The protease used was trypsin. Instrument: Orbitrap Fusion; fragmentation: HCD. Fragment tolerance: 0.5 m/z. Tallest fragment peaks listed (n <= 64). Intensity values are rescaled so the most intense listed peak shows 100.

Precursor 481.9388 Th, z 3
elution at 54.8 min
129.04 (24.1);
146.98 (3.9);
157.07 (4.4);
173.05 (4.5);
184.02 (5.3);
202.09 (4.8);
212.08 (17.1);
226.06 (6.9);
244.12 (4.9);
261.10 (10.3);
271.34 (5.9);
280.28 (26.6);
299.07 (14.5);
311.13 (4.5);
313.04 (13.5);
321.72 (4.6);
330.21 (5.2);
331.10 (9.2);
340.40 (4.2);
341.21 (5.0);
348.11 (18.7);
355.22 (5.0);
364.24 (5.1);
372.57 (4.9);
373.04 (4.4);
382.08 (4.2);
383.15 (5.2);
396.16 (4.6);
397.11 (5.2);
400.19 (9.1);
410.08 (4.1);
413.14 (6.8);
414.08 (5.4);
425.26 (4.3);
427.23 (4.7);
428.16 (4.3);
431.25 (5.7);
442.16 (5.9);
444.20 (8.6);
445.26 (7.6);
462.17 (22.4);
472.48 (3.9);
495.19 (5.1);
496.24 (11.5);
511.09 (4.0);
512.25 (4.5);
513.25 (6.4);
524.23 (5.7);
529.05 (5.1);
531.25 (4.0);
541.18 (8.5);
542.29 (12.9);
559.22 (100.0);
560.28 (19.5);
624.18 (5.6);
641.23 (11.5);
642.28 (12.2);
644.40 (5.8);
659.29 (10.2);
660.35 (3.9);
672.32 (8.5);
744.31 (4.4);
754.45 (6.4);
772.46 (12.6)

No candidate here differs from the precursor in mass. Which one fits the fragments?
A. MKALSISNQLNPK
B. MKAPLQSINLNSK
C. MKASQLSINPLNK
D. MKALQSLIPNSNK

D
The b and y ions that match come to 6 for A, 6 for B, 5 for C and 12 for D.

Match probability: 0.99
Marked peaks: 129.04 = y1-H2O | 146.98 = y1 | 244.12 = y2-NH3 | 261.10 = y2 | 280.28 = y5(2+) | 313.04 = b3-H2O | 331.10 = b3 | 348.11 = y3 | 427.23 = b4-NH3 | 444.20 = b4 | 462.17 = y4 | 541.18 = y5-H2O | 542.29 = y5-NH3 | 559.22 = y5 | 560.28 = y5 13C | 642.28 = b6-NH3 | 659.29 = b6 | 660.35 = b6 13C | 672.32 = y6 | 772.46 = b7